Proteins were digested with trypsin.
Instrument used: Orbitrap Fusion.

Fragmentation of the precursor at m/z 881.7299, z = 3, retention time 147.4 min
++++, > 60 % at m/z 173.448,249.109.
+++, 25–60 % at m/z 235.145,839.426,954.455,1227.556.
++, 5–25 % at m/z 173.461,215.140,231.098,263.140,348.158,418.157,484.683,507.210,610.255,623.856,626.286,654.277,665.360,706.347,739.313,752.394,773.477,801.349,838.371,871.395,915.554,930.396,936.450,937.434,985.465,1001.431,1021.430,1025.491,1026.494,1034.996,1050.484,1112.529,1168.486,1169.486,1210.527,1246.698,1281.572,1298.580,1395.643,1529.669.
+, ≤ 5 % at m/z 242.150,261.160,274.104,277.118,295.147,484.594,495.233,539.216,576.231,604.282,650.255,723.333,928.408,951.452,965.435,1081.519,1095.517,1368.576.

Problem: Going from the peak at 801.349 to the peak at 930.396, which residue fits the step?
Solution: The difference is 129.047, which corresponds to glutamate (E), residue mass 129.043.

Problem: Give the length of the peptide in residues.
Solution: The peptide is 24 residues long.

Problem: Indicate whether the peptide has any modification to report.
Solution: No modification to report.

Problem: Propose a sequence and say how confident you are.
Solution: YVEDFFEALGSSADSADSSRFLTE 99%

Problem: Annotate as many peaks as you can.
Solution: 215.140 -> int(LT), 231.098 -> y2-H2O, 235.145 -> a2, 242.150 -> int(ALG), 249.109 -> y2, 261.160 -> int(FL), 263.140 -> b2, 274.104 -> int(SAD), 277.118 -> int(FE), 295.147 -> int(FF), 348.158 -> int(FEA), 507.210 -> b4, 539.216 -> int(EDFF), 626.286 -> a5, 654.277 -> b5, 665.360 -> y5, 752.394 -> y6, 801.349 -> b6, 839.426 -> y7, 930.396 -> b7, 936.450 -> y8-H2O, 937.434 -> y8-NH3, 954.455 -> y8, 1001.431 -> b8, 1025.491 -> y9, 1026.494 -> y9 M+1, 1112.529 -> y10, 1210.527 -> y11-NH3, 1227.556 -> y11, 1281.572 -> y12-NH3, 1298.580 -> y12, 1368.576 -> y13-NH3, 1529.669 -> y15

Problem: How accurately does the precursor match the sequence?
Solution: Theory gives m/z 881.7293; the error is then +0.7 ppm.

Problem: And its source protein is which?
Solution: Extracellular solute-binding protein (ABID13_003562, A0AA41FKY5, Enterocloster citroniae), residues 375 to 398 (shared; other genes: 1).